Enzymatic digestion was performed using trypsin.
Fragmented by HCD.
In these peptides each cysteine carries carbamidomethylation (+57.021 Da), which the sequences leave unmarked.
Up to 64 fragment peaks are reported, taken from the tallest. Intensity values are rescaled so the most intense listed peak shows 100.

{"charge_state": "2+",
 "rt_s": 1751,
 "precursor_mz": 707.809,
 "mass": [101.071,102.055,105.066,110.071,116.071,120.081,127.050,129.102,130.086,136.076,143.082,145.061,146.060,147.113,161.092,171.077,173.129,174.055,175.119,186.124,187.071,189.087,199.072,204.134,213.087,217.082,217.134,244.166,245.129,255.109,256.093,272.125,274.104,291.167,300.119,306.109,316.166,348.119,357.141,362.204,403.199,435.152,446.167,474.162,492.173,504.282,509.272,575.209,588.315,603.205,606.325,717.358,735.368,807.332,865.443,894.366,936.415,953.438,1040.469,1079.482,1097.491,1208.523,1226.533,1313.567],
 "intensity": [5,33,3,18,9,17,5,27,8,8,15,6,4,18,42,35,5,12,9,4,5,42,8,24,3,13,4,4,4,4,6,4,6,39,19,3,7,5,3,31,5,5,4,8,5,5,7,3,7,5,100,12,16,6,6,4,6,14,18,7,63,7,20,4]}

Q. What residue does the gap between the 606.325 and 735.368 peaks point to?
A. The observed gap, 129.043, agrees with the residue mass of glutamate (E), 129.043.

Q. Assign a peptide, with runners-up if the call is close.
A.
- TSEGSW(diox)EPFASGK (0.90)

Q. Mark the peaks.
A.
147.113,y1
204.134,y2
291.167,y3
362.204,y4
509.272,y5
606.325,y6
735.368,y7
953.438,y8
1040.469,y9
1097.491,y10
1226.533,y11
1313.567,y12
189.087,b2
129.102,y1-H2O
130.086,y1-NH3
186.124,y2-H2O
588.315,y6-H2O
717.358,y7-H2O
936.415,y8-NH3
1079.482,y10-H2O
1208.523,y11-H2O
171.077,b2-H2O
300.119,b3-H2O
357.141,b4-H2O
161.092,a2
127.050,internal GS-H2O
145.061,internal GS
187.071,internal EG
199.072,internal SE-H2O
217.082,internal SE
217.134,internal PF-CO
245.129,internal PF
256.093,internal SEG-H2O
274.104,internal SEG
306.109,internal SW(diox)
316.166,internal PFA
348.119,internal W(diox)E
403.199,internal PFAS
435.152,internal SW(diox)E
492.173,internal EGSW(diox)
102.055,imm E
120.081,imm F

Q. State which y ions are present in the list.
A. y1, y2, y3, y4, y5, y6, y7, y8, y9, y10, y11 and y12.

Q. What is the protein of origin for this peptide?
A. Transthyretin (Ttr, P07309), residues 56 to 68.